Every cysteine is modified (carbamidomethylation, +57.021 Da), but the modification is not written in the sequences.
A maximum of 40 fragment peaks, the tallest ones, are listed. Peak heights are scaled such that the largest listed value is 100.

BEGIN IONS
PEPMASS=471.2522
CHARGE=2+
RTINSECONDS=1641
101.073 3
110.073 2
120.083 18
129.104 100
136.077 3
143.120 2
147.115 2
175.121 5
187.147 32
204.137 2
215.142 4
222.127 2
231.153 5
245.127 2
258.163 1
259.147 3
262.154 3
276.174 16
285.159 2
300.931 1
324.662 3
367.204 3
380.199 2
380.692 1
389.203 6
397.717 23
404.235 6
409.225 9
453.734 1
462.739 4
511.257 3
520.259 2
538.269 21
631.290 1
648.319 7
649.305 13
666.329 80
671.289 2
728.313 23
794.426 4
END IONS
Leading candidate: FKQEFSR
Match confidence: almost certain
Molecular formula: C43H64N12O12
Calculated monoisotopic mass: 940.4767 Da
Mass error: +14.0 ppm
Matched intensity: 54%
Cleavages seen: 6 of 6
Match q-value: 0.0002
Precursor neutral mass: 940.490 Da
Residues the ladder does not order: none
Fragment assignments: {"101.073": "immonium Q", "120.083": "immonium F", "175.121": "y1", "245.127": "y2-NH3", "258.163": "b2-H2O", "259.147": "b2-NH3", "262.154": "y2", "276.174": "b2", "324.662": "y5-H2O^2", "389.203": "y6-NH3^2", "397.717": "y6^2", "404.235": "b3", "409.225": "y3", "462.739": "parent-NH3^2", "520.259": "y4-H2O", "538.269": "y4", "648.319": "y5-H2O", "649.305": "y5-NH3", "666.329": "y5", "794.426": "y6"}

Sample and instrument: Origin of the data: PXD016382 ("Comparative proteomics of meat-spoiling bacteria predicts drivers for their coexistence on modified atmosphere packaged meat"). Sample conditions: material: bacterial cells; medium: meat simulation medium; time: exponential growth phase. The proteins underwent trypsin digestion. Instrument: Q Exactive HF-X; fragmentation: HCD.